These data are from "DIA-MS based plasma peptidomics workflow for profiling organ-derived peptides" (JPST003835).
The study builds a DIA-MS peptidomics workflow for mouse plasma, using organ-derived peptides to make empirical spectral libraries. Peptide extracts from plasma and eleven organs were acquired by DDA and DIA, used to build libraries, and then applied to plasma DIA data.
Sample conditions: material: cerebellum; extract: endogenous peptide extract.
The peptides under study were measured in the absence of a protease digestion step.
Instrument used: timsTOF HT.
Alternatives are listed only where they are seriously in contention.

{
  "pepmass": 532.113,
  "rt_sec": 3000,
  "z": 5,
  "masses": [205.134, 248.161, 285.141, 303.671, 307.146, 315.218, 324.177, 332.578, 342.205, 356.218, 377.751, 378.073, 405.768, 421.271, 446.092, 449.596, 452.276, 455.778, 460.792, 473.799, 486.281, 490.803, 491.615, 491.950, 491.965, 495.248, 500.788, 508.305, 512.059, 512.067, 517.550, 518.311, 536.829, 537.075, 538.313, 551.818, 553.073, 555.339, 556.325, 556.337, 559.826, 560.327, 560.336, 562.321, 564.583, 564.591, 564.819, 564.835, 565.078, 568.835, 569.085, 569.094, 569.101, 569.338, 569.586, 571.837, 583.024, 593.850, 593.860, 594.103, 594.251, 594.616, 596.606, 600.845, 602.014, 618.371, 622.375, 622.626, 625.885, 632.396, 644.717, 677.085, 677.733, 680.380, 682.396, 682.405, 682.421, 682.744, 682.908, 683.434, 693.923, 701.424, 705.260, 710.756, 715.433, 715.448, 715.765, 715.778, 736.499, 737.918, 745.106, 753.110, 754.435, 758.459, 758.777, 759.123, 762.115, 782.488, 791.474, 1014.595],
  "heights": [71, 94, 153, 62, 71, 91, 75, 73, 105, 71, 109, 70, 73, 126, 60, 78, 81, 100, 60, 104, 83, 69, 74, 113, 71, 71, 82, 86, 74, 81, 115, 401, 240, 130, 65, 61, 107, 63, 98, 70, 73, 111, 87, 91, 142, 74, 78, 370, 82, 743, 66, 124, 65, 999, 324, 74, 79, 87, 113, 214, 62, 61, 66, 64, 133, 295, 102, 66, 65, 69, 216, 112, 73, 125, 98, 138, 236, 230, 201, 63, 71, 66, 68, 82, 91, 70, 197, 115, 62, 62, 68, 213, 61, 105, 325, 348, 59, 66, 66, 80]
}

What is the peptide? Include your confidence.
[+42.0106]-ELVEVLKRGVQQVTGHGGLRGLLR
Confidence in the match: 99%
Other possibilities: none close

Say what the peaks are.
b2: 285.141
b9+++: 356.218
y8++: 421.271
b4-H2O: 495.248
y10++: 518.311
y11-H2O++: 559.826
b15+++: 560.327
y11++: 568.835
y17+++: 602.014
y12++: 618.371
y18+++: 644.717
y13++: 682.396
y19+++: 682.405
y19+++ 13C: 682.744
y20+++: 715.433
y20+++ 13C: 715.765
y14-NH3++: 737.918
y21+++: 758.459
y22+++: 791.474
y19-NH3++: 1014.595

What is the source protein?
NADH dehydrogenase [ubiquinone] 1 alpha subcomplex subunit 12 (Ndufa12, Q7TMF3), residues 2 to 25.

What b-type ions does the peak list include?
b2, b9 and b15.

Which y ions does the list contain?
y8, y10, y11, y12, y13, y17, y18, y19, y20, y21 and y22.

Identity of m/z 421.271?
Ion: y8++. m/z: 421.271. Corresponds to the last 8 residues (GGLRGLLR), charge 2+.